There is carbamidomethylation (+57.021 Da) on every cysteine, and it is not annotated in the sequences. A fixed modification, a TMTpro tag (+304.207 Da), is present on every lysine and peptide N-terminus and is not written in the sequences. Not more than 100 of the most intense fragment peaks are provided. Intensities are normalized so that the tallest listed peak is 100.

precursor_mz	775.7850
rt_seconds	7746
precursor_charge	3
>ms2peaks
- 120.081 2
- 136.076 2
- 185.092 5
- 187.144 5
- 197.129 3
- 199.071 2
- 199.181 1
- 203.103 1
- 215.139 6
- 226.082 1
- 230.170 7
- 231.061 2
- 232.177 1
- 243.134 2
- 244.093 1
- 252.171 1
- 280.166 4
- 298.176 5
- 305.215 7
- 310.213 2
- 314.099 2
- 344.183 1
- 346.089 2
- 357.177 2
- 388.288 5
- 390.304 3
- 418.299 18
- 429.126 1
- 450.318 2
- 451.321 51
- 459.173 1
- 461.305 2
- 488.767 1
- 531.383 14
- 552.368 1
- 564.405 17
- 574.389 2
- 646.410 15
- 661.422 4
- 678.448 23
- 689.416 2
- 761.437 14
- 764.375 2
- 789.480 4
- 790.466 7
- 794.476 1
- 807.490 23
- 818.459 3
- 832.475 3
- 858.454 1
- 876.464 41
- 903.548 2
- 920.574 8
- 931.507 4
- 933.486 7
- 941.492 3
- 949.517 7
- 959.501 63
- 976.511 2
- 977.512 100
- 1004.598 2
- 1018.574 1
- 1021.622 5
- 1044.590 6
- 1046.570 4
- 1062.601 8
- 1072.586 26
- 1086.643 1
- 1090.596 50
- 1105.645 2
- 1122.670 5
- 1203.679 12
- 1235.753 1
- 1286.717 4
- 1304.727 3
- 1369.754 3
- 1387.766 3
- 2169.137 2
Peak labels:
451.321: y1 +K
564.405: y2 +L
678.448: y3 +N
807.490: y4 +E
920.574: y5 +L
1021.622: y6 +T
1122.670: y7 +T
1235.753: y8 +I
418.299: b1 +I
531.383: b2 +L
646.410: b3 +D
761.437: b4 +D
876.464: b5 +D
977.512: b6 +T
1090.596: b7 +I
1203.679: b8 +I
1304.727: b9 +T
661.422: y3-NH3
789.480: y4-H2O
790.466: y4-NH3
903.548: y5-NH3
1004.598: y6-NH3
1105.645: y7-NH3
858.454: b5-H2O
959.501: b6-H2O
1072.586: b7-H2O
1286.717: b9-H2O
1387.766: b10-H2O
390.304: a1
949.517: a6
1062.601: a7
185.092: internal TT-H2O
187.144: internal TI-CO
197.129: internal TI-H2O
203.103: internal TT
215.139: internal TI
226.082: internal EN-H2O
231.061: internal DD
243.134: internal LE
244.093: internal EN
344.183: internal TLE
346.089: internal DDD
357.177: internal LEN
459.173: internal LDDD
305.215: tag ion
Likeliest peptide: ILDDDTIITTLENLK (high)
Modifications: only the fixed ones
Molecular formula: C91[13C]14H179N19[15N]4O34
Calculated monoisotopic mass: 2324.3336 Da
Explained intensity: 87%
Bonds covered: 14 of 14
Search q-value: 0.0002
Source protein: Cytoplasmic dynein 1 heavy chain 1 (Dync1h1, Q9JHU4)
Residues: 3758-3772
Species: Mus musculus
Neutral mass: 2324.333 Da

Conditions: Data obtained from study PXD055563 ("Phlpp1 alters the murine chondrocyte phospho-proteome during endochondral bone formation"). The sample was prepared from Mus musculus. Sample details: material: chondrocytes; extract: total protein (unenriched); fraction: 07. Protease used: trypsin. Mass spectrometer used: Orbitrap Fusion Lumos.